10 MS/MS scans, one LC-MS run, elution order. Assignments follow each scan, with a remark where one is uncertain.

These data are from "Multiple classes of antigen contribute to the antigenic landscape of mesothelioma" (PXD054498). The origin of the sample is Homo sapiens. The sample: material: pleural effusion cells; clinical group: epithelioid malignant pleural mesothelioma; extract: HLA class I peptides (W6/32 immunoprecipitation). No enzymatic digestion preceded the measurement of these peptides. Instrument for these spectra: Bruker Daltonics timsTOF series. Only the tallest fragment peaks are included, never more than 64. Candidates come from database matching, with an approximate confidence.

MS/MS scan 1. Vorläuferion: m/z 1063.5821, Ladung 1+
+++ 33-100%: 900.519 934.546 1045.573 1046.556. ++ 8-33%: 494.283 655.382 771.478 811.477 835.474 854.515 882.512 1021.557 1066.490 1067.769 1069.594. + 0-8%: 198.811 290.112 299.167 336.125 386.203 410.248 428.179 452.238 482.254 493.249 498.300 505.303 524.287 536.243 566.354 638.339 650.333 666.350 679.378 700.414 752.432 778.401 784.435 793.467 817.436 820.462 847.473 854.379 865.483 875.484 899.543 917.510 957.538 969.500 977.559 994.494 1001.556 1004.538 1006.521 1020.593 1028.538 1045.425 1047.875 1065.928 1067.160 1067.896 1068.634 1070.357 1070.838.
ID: EVRQGLKAY
Assignment confidence: 0.99
PTMs: none | Molecular formula: C47H78N14O14 | Monoisotopic mass: 1062.5822 Da | Precursor mass error: -6.9 ppm | Observed mass: 1062.575 Da
Peak annotations:
m/z 679.378: y6
m/z 835.474: y7 +R
m/z 934.546: y8 +V
m/z 811.477: b7
m/z 882.512: b8 +A
m/z 917.510: y8-NH3
m/z 666.350: b6-NH3
m/z 793.467: b7-H2O
m/z 865.483: b8-NH3
m/z 854.515: a8
m/z 1045.573: precursor-H2O
m/z 1046.556: precursor-NH3
m/z 299.167: internal QGL

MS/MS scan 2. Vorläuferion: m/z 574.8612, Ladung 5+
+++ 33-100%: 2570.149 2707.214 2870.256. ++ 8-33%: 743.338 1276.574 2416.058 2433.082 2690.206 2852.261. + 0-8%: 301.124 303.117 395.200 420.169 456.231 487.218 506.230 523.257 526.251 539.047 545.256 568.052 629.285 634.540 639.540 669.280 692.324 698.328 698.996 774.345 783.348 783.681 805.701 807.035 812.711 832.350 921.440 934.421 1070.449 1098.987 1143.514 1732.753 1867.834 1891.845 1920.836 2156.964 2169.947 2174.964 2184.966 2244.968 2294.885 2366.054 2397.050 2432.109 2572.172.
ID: YHHPQDRDRYYRNYYGYQGYR
Assignment confidence: 0.90
PTMs: none | Molecular formula: C130H172N40O36 | Monoisotopic mass: 2869.2858 Da | Precursor mass error: -5.6 ppm | Observed mass: 2869.270 Da
Peak annotations:
m/z 395.200: y3 +GYR
m/z 523.257: y4 +Q
m/z 743.338: y6 +GY
m/z 698.328: y15^3
m/z 2433.082: y18 +PQD
m/z 2570.149: y19 +H
m/z 2707.214: y20 +H
m/z 301.124: b2 +YH
m/z 934.421: b7
m/z 2184.966: b16
m/z 783.348: b17^3 +Y
m/z 506.230: y4-NH3
m/z 669.280: y5-NH3
m/z 2416.058: y18-NH3
m/z 1276.574: y19-H2O^2
m/z 2690.206: y20-NH3
m/z 420.169: b3-H2O
m/z 2156.964: a16
m/z 2870.256: precursor
m/z 783.681: b17^3+i

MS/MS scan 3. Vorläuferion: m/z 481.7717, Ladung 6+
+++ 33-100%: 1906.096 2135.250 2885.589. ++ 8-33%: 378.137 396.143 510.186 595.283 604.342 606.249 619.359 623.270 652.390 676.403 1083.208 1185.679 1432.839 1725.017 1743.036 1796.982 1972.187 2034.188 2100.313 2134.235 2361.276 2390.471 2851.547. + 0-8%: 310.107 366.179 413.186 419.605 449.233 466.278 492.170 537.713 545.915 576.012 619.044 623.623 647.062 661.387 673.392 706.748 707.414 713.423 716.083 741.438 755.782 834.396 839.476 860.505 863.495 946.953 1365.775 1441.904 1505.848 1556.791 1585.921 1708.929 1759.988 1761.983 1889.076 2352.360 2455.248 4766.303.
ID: HEENLKTKKQQRKERLYPLRKY
Assignment confidence: 0.99
PTMs: none | Molecular formula: C128H213N41O35 | Monoisotopic mass: 2884.6148 Da | Precursor mass error: -9.8 ppm | Observed mass: 2884.587 Da
Peak annotations:
m/z 466.278: y3 +RKY
m/z 676.403: y5 +PL
m/z 839.476: y6 +Y
m/z 619.359: y9^2 +ERL
m/z 1365.775: y10 +K
m/z 1906.096: y14
m/z 2034.188: y15 +K
m/z 2135.250: y16 +T
m/z 396.143: b3 +HEE
m/z 510.186: b4 +N
m/z 623.270: b5 +L
m/z 449.233: y3-NH3
m/z 1889.076: y14-NH3
m/z 378.137: b3-H2O
m/z 492.170: b4-H2O
m/z 606.249: b5-NH3
m/z 834.396: b7-H2O
m/z 1759.988: b14-H2O
m/z 595.283: a5
m/z 2885.589: precursor

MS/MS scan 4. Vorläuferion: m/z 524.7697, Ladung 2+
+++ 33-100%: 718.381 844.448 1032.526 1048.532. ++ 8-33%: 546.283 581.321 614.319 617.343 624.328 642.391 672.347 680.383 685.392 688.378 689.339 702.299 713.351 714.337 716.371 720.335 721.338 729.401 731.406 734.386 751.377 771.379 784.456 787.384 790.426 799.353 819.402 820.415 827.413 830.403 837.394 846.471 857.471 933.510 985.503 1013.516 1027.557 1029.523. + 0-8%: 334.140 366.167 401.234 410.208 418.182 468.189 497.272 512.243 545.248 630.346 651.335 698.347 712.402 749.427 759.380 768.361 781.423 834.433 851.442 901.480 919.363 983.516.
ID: DSKSKGLQW
Assignment confidence: 0.99
PTMs: none | Molecular formula: C46H73N13O15 | Monoisotopic mass: 1047.5349 Da | Precursor mass error: -9.6 ppm | Observed mass: 1047.525 Da
Peak annotations:
m/z 718.381: y6
m/z 846.471: y7 +K
m/z 933.510: y8 +S
m/z 418.182: b4
m/z 546.283: b5 +K
m/z 716.371: b7 +GL
m/z 844.448: b8 +Q
m/z 614.319: y5-NH3
m/z 827.413: b8-NH3
m/z 1048.532: precursor

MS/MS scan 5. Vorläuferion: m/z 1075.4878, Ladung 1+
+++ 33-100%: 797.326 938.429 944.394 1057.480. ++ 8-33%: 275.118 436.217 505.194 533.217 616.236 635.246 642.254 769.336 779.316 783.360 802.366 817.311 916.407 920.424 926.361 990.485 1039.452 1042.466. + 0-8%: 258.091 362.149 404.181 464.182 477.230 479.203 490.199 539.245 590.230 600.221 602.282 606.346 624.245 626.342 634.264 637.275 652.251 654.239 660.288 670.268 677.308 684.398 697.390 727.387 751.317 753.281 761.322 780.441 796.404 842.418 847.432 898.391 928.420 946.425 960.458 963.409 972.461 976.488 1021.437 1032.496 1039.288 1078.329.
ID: HHSGNTYFL
Assignment confidence: 0.99
PTMs: none | Molecular formula: C49H66N14O14 | Monoisotopic mass: 1074.4883 Da | Precursor mass error: -7.2 ppm | Observed mass: 1074.481 Da
Peak annotations:
m/z 938.429: y8
m/z 533.217: b5
m/z 634.264: b6 +T
m/z 797.326: b7 +Y
m/z 944.394: b8 +F
m/z 783.360: y7-H2O
m/z 920.424: y8-H2O
m/z 779.316: b7-H2O
m/z 769.336: a7
m/z 916.407: a8
m/z 1057.480: precursor-H2O

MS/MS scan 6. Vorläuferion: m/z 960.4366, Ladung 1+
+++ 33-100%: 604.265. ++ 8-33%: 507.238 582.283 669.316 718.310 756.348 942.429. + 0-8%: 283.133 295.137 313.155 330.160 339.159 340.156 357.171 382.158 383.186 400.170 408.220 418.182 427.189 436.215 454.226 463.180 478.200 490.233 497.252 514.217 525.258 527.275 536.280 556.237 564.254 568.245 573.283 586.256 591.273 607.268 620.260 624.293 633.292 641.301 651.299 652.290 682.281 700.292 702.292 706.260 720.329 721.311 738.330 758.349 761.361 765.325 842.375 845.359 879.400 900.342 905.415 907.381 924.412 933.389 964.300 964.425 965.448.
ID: ELNPAGSSW
Assignment confidence: 0.99
PTMs: none | Molecular formula: C42H61N11O15 | Monoisotopic mass: 959.4349 Da | Precursor mass error: -5.8 ppm | Observed mass: 959.429 Da
Peak annotations:
m/z 604.265: y6
m/z 718.310: y7 +N
m/z 357.171: b3 +ELN
m/z 454.226: b4 +P
m/z 525.258: b5 +A
m/z 582.283: b6 +G
m/z 669.316: b7 +S
m/z 756.348: b8 +S
m/z 586.256: y6-H2O
m/z 700.292: y7-H2O
m/z 436.215: b4-H2O
m/z 651.299: b7-H2O
m/z 652.290: b7-NH3
m/z 738.330: b8-H2O
m/z 942.429: precursor-H2O
m/z 283.133: internal NPA
m/z 340.156: internal NPAG

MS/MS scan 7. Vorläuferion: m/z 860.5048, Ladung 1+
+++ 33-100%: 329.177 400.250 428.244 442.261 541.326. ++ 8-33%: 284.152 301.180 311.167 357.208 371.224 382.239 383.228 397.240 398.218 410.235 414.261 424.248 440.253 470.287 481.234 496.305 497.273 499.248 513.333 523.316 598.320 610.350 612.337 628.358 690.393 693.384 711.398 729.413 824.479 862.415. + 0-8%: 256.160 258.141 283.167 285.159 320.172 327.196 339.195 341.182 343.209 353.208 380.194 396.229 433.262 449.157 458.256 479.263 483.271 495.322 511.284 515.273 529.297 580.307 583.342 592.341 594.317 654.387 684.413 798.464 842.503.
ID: VATGVISTL
Assignment confidence: 0.80
Next best: LGSAVSLTI (confidence 0.10)
Observed mass: 859.498 Da
Peak annotations for the first candidate:
m/z 433.262: y4
m/z 690.393: y7 +TGV
m/z 329.177: b4
m/z 428.244: b5 +V
m/z 541.326: b6 +I
m/z 628.358: b7 +S
m/z 311.167: b4-H2O
m/z 410.235: b5-H2O
m/z 523.316: b6-H2O
m/z 610.350: b7-H2O
m/z 711.398: b8-H2O
m/z 301.180: a4
m/z 400.250: a5
m/z 513.333: a6
m/z 258.141: internal TGV
m/z 357.208: internal GVIS
m/z 371.224: internal TGVI

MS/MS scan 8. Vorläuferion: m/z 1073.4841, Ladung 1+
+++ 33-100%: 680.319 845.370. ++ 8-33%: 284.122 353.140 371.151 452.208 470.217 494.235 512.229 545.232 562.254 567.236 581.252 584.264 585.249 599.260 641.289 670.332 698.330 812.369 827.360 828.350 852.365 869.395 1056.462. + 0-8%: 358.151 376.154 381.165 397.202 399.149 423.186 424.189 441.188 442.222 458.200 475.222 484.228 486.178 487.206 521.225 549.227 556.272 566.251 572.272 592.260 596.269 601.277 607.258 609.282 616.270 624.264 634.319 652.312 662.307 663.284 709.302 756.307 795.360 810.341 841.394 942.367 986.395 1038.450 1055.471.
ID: DLPDASVNGW
Assignment confidence: 0.99
PTMs: none | Molecular formula: C47H68N12O17 | Monoisotopic mass: 1072.4825 Da | Precursor mass error: -5.3 ppm | Observed mass: 1072.477 Da
Peak annotations:
m/z 376.154: y3 +NGW
m/z 475.222: y4 +V
m/z 562.254: y5 +S
m/z 845.370: y8 +PDA
m/z 441.188: b4
m/z 512.229: b5 +A
m/z 599.260: b6 +S
m/z 698.330: b7 +V
m/z 812.369: b8 +N
m/z 869.395: b9 +G
m/z 358.151: y3-H2O
m/z 545.232: y5-NH3
m/z 616.270: y6-NH3
m/z 827.360: y8-H2O
m/z 828.350: y8-NH3
m/z 581.252: b6-H2O
m/z 680.319: b7-H2O
m/z 852.365: b9-NH3
m/z 484.228: a5
m/z 670.332: a7
m/z 841.394: a9
m/z 1055.471: precursor-H2O
m/z 1056.462: precursor-NH3
m/z 284.122: internal PDA
m/z 371.151: internal PDAS
m/z 397.202: internal LPDA
m/z 470.217: internal PDASV
m/z 584.264: internal PDASVN

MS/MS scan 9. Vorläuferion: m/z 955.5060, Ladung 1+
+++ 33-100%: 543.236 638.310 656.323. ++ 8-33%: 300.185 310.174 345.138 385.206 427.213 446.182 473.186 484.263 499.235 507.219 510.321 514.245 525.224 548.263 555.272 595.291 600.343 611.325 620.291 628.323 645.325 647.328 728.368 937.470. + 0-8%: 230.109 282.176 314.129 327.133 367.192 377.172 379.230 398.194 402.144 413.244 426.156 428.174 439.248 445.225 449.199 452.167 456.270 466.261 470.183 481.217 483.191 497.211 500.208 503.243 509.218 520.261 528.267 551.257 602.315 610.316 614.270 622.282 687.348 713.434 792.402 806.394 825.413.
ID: TQDTPIPAL
Assignment confidence: 0.99
PTMs: none | Molecular formula: C42H70N10O15 | Monoisotopic mass: 954.5022 Da | Precursor mass error: -3.7 ppm | Observed mass: 954.499 Da
Peak annotations:
m/z 300.185: y3 +PAL
m/z 510.321: y5 +PI
m/z 230.109: b2 +TQ
m/z 345.138: b3 +D
m/z 446.182: b4 +T
m/z 543.236: b5 +P
m/z 656.323: b6 +I
m/z 282.176: y3-H2O
m/z 428.174: b4-H2O
m/z 525.224: b5-H2O
m/z 638.310: b6-H2O
m/z 806.394: b8-H2O
m/z 628.323: a6
m/z 937.470: precursor-H2O
m/z 314.129: internal DTP
m/z 379.230: internal PIPA
m/z 427.213: internal DTPI

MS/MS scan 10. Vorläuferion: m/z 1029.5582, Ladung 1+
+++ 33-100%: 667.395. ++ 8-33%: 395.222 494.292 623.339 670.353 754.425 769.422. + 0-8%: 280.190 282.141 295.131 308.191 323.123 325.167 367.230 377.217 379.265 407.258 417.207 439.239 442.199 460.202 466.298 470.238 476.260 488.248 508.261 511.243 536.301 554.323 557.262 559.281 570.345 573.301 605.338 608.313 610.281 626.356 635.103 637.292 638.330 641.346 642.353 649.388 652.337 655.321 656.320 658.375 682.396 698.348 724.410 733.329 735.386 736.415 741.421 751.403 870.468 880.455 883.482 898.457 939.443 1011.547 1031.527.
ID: FQSPPIVEL
Assignment confidence: 0.99
PTMs: none | Molecular formula: C49H76N10O14 | Monoisotopic mass: 1028.5542 Da | Precursor mass error: -3.2 ppm | Observed mass: 1028.551 Da
Peak annotations:
m/z 570.345: y5
m/z 667.395: y6 +P
m/z 754.425: y7 +S
m/z 460.202: b4
m/z 557.262: b5 +P
m/z 670.353: b6 +I
m/z 769.422: b7 +V
m/z 898.457: b8 +E
m/z 649.388: y6-H2O
m/z 736.415: y7-H2O
m/z 442.199: b4-H2O
m/z 652.337: b6-H2O
m/z 751.403: b7-H2O
m/z 880.455: b8-H2O
m/z 642.353: a6
m/z 741.421: a7
m/z 870.468: a8
m/z 1011.547: precursor-H2O
m/z 282.141: internal SPP
m/z 308.191: internal PPI
m/z 395.222: internal SPPI
m/z 407.258: internal PPIV
m/z 536.301: internal PPIVE